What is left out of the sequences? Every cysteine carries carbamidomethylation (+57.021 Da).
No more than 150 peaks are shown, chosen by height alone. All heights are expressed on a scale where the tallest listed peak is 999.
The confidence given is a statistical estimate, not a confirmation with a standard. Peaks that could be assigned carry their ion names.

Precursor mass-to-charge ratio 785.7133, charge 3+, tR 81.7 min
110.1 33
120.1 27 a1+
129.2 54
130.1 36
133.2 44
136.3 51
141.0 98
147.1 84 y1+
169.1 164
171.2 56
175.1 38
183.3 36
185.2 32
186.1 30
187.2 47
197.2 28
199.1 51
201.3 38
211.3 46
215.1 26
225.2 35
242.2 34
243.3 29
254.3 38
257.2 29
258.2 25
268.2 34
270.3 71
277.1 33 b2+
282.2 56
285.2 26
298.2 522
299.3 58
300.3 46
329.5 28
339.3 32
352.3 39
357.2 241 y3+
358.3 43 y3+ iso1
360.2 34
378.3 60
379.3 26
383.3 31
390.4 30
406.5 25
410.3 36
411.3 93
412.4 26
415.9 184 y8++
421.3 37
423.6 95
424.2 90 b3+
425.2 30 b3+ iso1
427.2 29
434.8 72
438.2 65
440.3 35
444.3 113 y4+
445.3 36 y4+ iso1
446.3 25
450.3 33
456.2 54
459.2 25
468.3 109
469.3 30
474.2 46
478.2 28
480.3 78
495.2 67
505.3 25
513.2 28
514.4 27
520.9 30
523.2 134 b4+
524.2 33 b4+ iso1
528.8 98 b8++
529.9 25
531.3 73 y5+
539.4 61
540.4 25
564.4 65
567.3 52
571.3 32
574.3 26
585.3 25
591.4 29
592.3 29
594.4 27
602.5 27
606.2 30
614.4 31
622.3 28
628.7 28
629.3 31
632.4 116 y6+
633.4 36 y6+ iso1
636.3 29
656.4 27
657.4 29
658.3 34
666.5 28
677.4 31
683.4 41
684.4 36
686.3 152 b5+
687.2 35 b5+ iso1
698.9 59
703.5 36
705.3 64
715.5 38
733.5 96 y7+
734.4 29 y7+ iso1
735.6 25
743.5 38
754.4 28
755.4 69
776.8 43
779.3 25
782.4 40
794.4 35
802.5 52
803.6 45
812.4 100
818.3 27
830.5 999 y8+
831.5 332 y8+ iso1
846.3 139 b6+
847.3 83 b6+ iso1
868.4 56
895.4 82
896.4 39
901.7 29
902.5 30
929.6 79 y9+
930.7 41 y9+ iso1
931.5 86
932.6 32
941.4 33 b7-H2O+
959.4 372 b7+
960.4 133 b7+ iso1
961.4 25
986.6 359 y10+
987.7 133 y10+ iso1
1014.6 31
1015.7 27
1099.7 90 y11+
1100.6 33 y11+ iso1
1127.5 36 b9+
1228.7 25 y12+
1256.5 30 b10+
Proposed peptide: M[+15.9949]EM[+15.9949]VYCLPAELGVPTTSSPLK
Estimated probability: 99%
Chemical formula: C102H167N23O34S3
Monoisotopic mass: 2354.1208 Da
Mass error: -1.2 ppm
Explained intensity: 46%
Backbone bonds with an ion: 18 of 20
Precursor neutral mass: 2354.118 Da
Stretches of unproven order: M1-E2, P19-L20

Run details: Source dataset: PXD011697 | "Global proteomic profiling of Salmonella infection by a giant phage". Sample conditions: organism: Salmonella enterica serovar Typhimurium; material: cells; medium: M9CA medium with glucose. Proteolytic enzyme: trypsin. The measurements were made on Orbitrap Fusion Lumos. Low-resolution MS/MS; allow 0.5 m/z on fragment masses.